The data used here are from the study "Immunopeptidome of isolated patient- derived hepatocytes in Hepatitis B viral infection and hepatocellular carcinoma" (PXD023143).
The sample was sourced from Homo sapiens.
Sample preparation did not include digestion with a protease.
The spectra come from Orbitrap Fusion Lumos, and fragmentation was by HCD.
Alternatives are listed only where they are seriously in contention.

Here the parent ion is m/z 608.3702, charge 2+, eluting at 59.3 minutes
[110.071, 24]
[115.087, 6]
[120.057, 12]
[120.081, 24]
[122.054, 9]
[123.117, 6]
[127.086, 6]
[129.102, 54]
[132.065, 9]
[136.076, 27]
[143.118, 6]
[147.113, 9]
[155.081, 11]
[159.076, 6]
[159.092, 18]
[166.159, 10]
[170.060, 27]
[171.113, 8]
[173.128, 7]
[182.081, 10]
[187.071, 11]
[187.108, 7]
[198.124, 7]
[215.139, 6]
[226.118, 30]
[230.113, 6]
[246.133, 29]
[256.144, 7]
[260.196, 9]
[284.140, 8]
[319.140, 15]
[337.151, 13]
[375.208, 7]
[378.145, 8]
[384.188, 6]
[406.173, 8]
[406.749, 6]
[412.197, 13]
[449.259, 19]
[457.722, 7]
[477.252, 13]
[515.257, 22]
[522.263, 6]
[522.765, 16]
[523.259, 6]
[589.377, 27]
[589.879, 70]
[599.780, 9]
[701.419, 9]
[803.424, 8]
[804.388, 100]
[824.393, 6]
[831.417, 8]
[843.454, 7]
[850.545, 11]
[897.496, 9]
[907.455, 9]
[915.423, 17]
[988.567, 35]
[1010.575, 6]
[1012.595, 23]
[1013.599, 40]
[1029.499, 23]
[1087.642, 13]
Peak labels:
ion	m/z
y1-H2O	129.102
y1	147.113
y2	260.196
y6	701.419
b8	843.454
y9	988.567
y10	1087.642
Candidates:
- KVSSIAQEILK (prob. 0.90)
Chemical formula: C54H98N14O17
Theoretical neutral mass: 1214.7234 Da
Precursor mass error: +2.0 ppm
Matched intensity: 14%
Bonds covered: 6 of 10
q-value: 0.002
Protein: Rap guanine nucleotide exchange factor 5 (RAPGEF5, Q92565)
Order not shown by the fragments: S3-I5, A6-E8